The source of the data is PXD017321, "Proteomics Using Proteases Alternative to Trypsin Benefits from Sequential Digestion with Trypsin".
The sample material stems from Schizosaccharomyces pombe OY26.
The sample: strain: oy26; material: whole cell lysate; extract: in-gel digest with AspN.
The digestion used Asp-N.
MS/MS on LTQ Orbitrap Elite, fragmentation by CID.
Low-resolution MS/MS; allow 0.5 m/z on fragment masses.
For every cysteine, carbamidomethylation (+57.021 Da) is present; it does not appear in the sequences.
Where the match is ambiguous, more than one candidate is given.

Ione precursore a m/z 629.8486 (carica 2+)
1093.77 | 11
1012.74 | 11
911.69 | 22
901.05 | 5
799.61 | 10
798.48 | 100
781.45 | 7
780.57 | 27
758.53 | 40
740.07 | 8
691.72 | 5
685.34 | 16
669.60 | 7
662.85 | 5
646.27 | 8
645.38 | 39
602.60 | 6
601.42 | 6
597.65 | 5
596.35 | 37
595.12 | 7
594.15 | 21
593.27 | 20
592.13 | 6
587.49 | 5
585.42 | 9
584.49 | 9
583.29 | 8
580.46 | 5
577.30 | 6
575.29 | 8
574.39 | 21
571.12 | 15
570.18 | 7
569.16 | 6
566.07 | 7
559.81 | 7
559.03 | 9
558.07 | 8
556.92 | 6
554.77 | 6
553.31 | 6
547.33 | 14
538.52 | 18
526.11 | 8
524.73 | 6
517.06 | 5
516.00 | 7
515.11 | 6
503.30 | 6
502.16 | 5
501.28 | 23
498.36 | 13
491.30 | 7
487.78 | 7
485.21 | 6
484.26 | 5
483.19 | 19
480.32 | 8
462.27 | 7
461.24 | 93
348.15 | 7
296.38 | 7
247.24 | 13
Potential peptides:
1. DGQTVIAILTVE: 0.99
Modifications: none | Chemical formula: C55H95N13O20 | Calculated monoisotopic mass: 1257.6816 Da | Taxon: Schizosaccharomyces pombe
Fragment matches:
  247.24 y2
  348.15 y3
  461.24 y4
  462.27 y4 M+1
  483.19 b5-18
  501.28 b5
  502.16 b5 M+1
  574.39 y5
  575.29 y5 M+1
  596.35 b6-18
  645.38 y6
  646.27 y6 M+1
  685.34 b7
  758.53 y7
  780.57 b8-18
  798.48 b8
  799.61 b8 M+1
  911.69 b9
  1012.74 b10